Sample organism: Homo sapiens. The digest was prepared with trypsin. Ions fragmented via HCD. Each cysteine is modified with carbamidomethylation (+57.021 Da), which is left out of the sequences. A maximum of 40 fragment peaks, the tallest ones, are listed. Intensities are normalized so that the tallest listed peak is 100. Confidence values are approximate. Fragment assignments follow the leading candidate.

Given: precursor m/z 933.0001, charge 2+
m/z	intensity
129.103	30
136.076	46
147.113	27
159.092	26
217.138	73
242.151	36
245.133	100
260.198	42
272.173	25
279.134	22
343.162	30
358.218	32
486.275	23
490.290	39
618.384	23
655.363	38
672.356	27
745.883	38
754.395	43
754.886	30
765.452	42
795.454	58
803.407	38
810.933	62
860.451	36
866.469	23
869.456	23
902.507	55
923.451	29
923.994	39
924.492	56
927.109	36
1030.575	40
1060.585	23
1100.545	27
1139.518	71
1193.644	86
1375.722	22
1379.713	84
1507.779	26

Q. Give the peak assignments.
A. y1-H2O at 129.103, Y immonium at 136.076, y1 at 147.113, W immonium at 159.092, a2 at 217.138, int(LQ) at 242.151, b2 at 245.133, y2 at 260.198, b3 at 358.218, b4 at 486.275, y4 at 490.290, y5 at 618.384, b5 at 672.356, y11-NH3^2+ at 745.883, y11^2+ at 754.395, y6 at 765.452, b12^2+ at 803.407, y12^2+ at 810.933, y7 at 902.507, p-H2O^2+ at 923.994, p-NH3^2+ at 924.492, y8 at 1030.575, b8 at 1100.545, y9 at 1193.644, y10 at 1379.713, y11 at 1507.779

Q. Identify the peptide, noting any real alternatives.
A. MLLQWYQHFKTELK
Probability: 99%

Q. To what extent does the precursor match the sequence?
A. Theoretical m/z 932.9926; mass error +8.1 ppm.

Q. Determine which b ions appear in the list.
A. b2, b3, b4, b5, b8 and b12.

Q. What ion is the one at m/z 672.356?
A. The peak at m/z 672.356 is assigned to b5, which represents the first 5 residues (MLLQW), charge 1+.